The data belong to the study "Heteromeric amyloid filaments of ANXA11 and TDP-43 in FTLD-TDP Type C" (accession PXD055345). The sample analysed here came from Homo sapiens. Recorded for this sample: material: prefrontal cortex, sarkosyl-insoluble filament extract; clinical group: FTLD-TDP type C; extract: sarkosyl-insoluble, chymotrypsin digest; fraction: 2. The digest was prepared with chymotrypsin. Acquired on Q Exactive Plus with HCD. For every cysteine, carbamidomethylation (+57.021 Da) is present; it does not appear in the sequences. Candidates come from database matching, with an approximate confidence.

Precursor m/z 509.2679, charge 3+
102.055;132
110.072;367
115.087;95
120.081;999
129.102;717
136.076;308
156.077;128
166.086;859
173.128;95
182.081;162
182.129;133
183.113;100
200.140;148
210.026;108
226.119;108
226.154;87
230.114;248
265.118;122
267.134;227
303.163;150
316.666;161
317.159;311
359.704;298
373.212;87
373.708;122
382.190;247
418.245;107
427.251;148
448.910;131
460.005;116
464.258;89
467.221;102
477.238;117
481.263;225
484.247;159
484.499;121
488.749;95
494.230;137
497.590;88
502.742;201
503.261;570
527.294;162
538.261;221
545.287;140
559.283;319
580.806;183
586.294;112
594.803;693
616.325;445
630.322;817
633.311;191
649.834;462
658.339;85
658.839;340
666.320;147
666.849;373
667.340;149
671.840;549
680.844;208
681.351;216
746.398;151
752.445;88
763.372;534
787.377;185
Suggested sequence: QVHREIPQAERY, 0.99
Mods: none
Chemical formula: C66H104N22O20
Calculated mass: 1524.7797 Da
Precursor mass error: +1.4 ppm
Share of listed intensity explained: 29%
Backbone bonds with an ion: 7 of 11
Species: Homo sapiens
Stretches of unproven order: Q1-V2, H3-I6
Marked peaks:
- 102.055: E immonium
- 110.072: H immonium
- 136.076: Y immonium
- 182.081: y1
- 200.140: a2
- 316.666: b5-18(2+)
- 317.159: b5-17(2+)
- 373.212: b6-18(2+)
- 382.190: y6(2+)
- 467.221: y3
- 538.261: y4
- 586.294: b10-17(2+)
- 594.803: b10(2+)
- 633.311: b5-17
- 649.834: y10(2+)
- 666.320: y5
- 746.398: b6-17
- 763.372: y6